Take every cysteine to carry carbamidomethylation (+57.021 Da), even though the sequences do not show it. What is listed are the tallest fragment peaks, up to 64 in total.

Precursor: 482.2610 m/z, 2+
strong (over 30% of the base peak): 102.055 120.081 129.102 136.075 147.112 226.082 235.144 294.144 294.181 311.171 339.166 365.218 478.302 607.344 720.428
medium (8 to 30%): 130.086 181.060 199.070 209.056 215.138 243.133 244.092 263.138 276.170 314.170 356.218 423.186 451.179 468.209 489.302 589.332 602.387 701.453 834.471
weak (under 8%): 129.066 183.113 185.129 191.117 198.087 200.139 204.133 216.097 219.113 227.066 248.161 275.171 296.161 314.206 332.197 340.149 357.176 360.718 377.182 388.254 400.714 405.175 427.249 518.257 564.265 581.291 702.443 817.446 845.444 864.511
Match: ENLELAFK
Confidence: high
Modifications: none
Chemical formula: C44H70N10O14
Explained intensity: 68%
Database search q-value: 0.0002
Observed mass: 962.507 Da
Order taken from the database: none
Annotated peaks:
- 478.30: y4
- 365.22: y3
- 294.18: y2
- 607.34: y5
- 147.11: y1
- 720.43: y6
- 226.08: b2-H2O
- 129.10: y1-H2O
- 102.06: a1
- 339.17: b3-H2O
- 120.08: F immonium
- 589.33: y5-H2O
- 243.13: int(LE)
- 130.09: y1-NH3
- 244.09: b2
- 468.21: b4-H2O
- 215.14: int(LE-CO)
- 276.17: y2-H2O
- 834.47: y7
- 314.17: int(ELA)
- 356.22: int(LEL)
- 191.12: int(AF-CO)
- 360.72: y6^2
- 216.10: a2
- 185.13: int(LA)
- 227.07: b2-NH3
- 219.11: int(AF)
- 340.15: b3-NH3
- 357.18: b3
- 817.45: y7-NH3
- 332.20: int(LAF)
- 581.29: b5-H2O
- 296.16: int(ELA-H2O)
Probable second peptide in the scan: VYVITLAGK [z=2] - y2 204.13, b2 263.14, y3 275.17, y4 388.25, y5 489.30, y6 602.39, y7 701.45

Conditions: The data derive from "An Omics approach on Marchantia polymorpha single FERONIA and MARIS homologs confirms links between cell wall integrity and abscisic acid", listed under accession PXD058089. In terms of species, the sample is from Marchantia polymorpha. Sample conditions: run type: fraction series; material: thallus with rhizoids; pooled conditions: Tak-1, Tak-2, Mpfer-1, Mpmri-1; extract: strong cation exchange fractionation; fraction: SCX fraction 6. The protease used was trypsin. MS instrument: Q Exactive Plus | fragmentation: HCD.